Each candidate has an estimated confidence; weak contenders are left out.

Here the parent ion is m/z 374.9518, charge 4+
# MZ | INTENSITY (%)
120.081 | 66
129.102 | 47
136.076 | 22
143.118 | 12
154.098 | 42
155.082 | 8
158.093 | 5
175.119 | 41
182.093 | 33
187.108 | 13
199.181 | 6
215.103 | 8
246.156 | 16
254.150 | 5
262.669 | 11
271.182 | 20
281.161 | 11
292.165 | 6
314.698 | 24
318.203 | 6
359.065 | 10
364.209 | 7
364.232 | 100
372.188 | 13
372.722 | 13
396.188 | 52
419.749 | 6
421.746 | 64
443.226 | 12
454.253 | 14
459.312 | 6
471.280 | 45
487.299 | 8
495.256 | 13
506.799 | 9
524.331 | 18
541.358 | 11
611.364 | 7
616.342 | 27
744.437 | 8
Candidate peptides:
#1 KQDAFYKEQLAR 99%
Modifications: none | Chemical formula: C67H105N19O20 | Theoretical neutral mass: 1495.7783 Da | Precursor mass error: -0.2 ppm | Matched intensity: 30% | Bond coverage: 8 of 11 | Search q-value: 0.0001 | Protein match: MICOS complex subunit MIC19 (CHCHD3, Q9NX63) | Organism: Homo sapiens | Measured neutral mass: 1495.778 Da
Matched peaks:
b2-H2O++: 120.081
imm. Y: 136.076
y1-NH3+: 158.093
y1+: 175.119
y2+: 246.156
y6-NH3++: 364.209
b3+: 372.188
y6++: 372.722
b4+: 443.226
y7++: 454.253
y4+: 487.299
y5+: 616.342
y6+: 744.437

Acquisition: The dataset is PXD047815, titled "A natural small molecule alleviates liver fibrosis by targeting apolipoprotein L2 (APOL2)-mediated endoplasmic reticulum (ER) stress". Species: Homo sapiens. Recorded for this sample: strain: LX-2; material: cell lysate; treatment: TGF-β1. Protease used: trypsin. Spectra were recorded on Q Exactive using HCD fragmentation.